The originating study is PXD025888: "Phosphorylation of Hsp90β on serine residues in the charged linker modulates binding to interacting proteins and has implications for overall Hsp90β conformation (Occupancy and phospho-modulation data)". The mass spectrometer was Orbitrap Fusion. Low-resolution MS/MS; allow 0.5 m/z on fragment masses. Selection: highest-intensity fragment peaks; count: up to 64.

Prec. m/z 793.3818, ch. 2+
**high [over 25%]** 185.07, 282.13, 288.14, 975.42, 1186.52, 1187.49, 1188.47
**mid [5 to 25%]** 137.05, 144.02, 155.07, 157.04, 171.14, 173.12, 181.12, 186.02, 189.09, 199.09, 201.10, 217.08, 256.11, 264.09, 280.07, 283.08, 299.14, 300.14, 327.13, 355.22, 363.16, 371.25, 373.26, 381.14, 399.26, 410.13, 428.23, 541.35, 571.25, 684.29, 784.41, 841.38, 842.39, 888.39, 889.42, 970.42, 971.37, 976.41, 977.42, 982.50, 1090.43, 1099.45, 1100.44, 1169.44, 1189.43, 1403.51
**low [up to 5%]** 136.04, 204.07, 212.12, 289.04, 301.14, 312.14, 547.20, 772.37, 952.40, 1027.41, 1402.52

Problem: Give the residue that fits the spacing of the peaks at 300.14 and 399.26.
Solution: The distance between the peaks is 99.12, which fits the residue mass of valine (V), 99.07.

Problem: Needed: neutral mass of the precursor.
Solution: The value is 1584.749 Da, the product of (m/z − 1.00728) and 2.

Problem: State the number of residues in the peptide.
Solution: 15 residues long.

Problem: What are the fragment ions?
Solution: y1+ at 185.07, y5+ at 571.25, y8+ at 888.39, y9+ at 975.42, y10+ at 1090.43, y11+ at 1187.49, b2+ at 199.09, b3+ at 300.14, b4+ at 399.26, y11-H2O+ at 1169.44, b2-H2O+ at 181.12, b3-H2O+ at 282.13, b4-H2O+ at 381.14, b12-NH3+ at 1186.52, a2+ at 171.14, a4+ at 371.25, prec-H2O++ at 784.41, imm(Y) at 136.04, y8+ iso1 at 889.42, y9+ iso1 at 976.41, y11+ iso1 at 1188.47

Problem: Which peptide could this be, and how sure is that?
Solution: TPTVPDSPGYMGPTR[Label:13C(6)15N(4)]
Probability correct: 99%
Runners-up: none close